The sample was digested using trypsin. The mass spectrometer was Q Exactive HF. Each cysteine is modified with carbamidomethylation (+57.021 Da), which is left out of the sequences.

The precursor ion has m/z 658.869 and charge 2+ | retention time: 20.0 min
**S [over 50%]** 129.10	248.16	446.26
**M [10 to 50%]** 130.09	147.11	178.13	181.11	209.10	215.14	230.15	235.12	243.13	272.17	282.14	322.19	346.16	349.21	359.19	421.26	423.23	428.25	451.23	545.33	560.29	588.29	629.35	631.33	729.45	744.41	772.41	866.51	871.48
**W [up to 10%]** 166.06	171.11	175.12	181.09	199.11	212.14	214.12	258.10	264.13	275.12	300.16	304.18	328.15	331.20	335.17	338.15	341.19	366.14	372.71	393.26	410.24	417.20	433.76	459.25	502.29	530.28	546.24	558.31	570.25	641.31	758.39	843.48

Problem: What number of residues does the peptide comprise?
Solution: Number of residues: 12.

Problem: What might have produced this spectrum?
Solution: IEAHHAIVPTTK
Assignment confidence: very strong

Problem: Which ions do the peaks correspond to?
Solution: {"y1": 147.11, "y2": 248.16, "y3": 349.21, "y4": 446.26, "y5": 545.33, "y7": 729.45, "y8": 866.51, "y8++": 433.76, "y9++": 502.29, "b2": 243.13, "b4": 451.23, "b5": 588.29, "b7": 772.41, "b8": 871.48, "y1-H2O": 129.10, "y1-NH3": 130.09, "y2-H2O": 230.15, "y3-H2O": 331.20, "y4-H2O": 428.25, "b6-H2O": 641.31, "a2": 215.14, "a4": 423.23, "a5": 560.29, "a7": 744.41, "a8": 843.48, "PT-CO internal": 171.11, "PT-H2O internal": 181.09, "AH-CO internal": 181.11, "PT internal": 199.11, "AH internal": 209.10, "HH internal": 275.12, "PTT-H2O internal": 282.14, "PTT internal": 300.16, "HAI internal": 322.19, "EAH internal": 338.15, "AHH internal": 346.16, "AHHA internal": 417.20, "HAIV internal": 421.26, "HHAI internal": 459.25}

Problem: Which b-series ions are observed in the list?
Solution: b2, b4, b5, b7 and b8.

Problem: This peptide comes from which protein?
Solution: DNA topoisomerase (traE, B1VJ64, Proteus mirabilis), residues 374 to 385.

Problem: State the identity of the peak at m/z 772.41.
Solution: m/z 772.41 is labelled b7, which refers to the first 7 residues (IEAHHAI), charge 1+.

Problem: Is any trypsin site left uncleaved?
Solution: Zero.